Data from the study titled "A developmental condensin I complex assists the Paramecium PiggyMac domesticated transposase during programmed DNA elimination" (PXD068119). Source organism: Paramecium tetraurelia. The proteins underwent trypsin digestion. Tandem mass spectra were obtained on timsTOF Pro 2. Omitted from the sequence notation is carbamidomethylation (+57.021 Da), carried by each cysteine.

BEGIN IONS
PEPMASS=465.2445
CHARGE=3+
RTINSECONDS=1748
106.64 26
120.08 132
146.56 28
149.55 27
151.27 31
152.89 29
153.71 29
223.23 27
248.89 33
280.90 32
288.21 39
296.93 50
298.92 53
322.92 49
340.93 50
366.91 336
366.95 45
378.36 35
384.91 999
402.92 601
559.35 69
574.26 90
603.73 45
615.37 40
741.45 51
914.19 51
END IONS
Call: RTDSNFNATVLR (0.90)
Modifications: none
Elemental formula: C58H96N20O20
Intensity explained: 11%
Cleavages seen: 3 of 11
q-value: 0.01
Precursor neutral mass: 1392.712 Da
Identified fragments: {"120.08": "F immonium", "288.21": "y2+", "559.35": "y5+", "574.26": "b5+"}